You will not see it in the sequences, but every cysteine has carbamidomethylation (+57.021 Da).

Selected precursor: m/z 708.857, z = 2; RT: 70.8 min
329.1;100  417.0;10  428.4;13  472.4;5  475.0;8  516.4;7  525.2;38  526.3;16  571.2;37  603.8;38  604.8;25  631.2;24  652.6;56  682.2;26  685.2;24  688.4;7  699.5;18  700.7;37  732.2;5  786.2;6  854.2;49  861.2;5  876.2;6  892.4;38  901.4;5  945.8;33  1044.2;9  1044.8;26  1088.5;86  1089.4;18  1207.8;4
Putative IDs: {"IPYAADTCPVPGR": "near certain"}
Theoretical neutral mass: 1415.6867 Da
Bonds covered: 8 of 12
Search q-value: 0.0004
Source protein: sulfate adenylyltransferase (dsmv_0589, S7UPF0)
Protein positions: 324-336
Observed mass: 1415.699 Da
Order not shown by the fragments: Y3-A5, P11-R13
Peak identities:
y3	329.1
b10	1088.5
y12^2	652.6
b8	892.4
y11^2	603.8
y5	525.2
p-NH3^2	700.7
y6	685.2
b6	631.2
b10+i	1089.4
p-H2O^2	699.5
y5+i	526.3
y4	428.4
b5	516.4
y7	786.2
y8	901.4
b7	732.2

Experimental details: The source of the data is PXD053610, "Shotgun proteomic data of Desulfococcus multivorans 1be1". The sample under study is from Desulfococcus multivorans DSM 2059. Recorded for this sample: strain: 1be1 (DSM 2059); material: cells; extract: whole-cell lysate, tryptic digest (soluble proteins, shotgun). Peptides were generated by digestion with trypsin. MS instrument: Bruker Daltonics amaZon series. Low-resolution MS/MS; allow 0.5 m/z on fragment masses.